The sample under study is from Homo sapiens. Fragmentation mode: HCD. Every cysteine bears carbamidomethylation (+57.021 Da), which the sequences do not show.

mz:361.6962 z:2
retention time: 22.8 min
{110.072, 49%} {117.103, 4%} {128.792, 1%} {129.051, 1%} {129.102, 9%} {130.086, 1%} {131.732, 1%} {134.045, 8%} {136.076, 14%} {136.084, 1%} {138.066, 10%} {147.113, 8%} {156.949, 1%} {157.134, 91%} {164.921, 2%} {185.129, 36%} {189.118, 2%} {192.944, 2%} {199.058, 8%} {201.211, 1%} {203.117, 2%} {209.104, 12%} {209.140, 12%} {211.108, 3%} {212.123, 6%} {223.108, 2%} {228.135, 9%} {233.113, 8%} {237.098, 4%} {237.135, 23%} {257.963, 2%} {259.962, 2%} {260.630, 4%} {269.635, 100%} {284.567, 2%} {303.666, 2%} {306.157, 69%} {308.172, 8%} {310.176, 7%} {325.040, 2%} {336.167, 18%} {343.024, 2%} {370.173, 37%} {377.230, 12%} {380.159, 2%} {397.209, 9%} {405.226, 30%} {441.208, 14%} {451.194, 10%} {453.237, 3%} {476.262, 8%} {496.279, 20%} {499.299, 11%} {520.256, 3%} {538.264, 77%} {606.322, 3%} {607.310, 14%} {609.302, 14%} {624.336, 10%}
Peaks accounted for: y1 at 134.045, y2 at 233.113, y3 at 370.173, y4 at 441.208, y5 at 538.264, y5^2+ at 269.635, y6 at 609.302, b2 at 185.129, y5-18 at 520.256, y5-18^2+ at 260.630, a2 at 157.134, internal AH at 209.104, internal HV-28 at 209.140, internal HV at 237.135, internal PAH at 306.157, internal AHV at 308.172, internal PAHV at 405.226, immonium H at 110.072
Top hit: LAPAHVD
Probability: 99%
Modified residues: none | Elemental formula: C32H51N9O10 | Explained intensity: 72% | From protein: E3 SUMO-protein ligase ZBED1 (ZBED1, O96006) | Organism: Homo sapiens | Observed mass: 721.378 Da | Residues the ladder does not order: none